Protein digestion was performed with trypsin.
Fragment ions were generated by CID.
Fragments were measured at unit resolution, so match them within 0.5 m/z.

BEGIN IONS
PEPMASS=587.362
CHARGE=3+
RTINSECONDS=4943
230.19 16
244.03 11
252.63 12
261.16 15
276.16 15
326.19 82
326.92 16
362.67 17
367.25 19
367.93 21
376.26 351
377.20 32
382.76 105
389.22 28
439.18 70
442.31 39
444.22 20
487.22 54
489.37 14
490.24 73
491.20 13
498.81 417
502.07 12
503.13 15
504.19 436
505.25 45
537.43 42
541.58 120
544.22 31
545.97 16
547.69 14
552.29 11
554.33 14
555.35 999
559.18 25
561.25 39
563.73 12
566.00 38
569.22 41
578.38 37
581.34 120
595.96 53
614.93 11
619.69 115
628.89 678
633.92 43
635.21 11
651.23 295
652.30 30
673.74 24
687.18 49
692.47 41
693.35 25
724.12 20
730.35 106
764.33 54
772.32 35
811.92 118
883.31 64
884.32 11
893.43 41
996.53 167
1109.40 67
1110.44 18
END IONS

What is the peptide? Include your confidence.
(+229.16)-NTIEPVILFQK(+229.16) 0.99

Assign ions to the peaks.
376.26 y1 +K(+229.16), 504.19 y2 +Q, 651.23 y3 +F, 326.19 y3++, 764.33 y4 +L, 382.76 y4++, 439.18 y5++ +I, 537.43 y7++ +PV, 687.18 b4, 883.31 b6 +PV, 442.31 b6++, 996.53 b7 +I, 498.81 b7++, 1109.40 b8 +L, 555.35 b8++, 628.89 b9++ +F, 487.22 y2-NH3, 619.69 b9-H2O++, 581.34 precursor-H2O+++, 377.20 y1 iso1, 505.25 y2 iso1, 652.30 y3 iso1, 884.32 b6 iso1, 1110.44 b8 iso1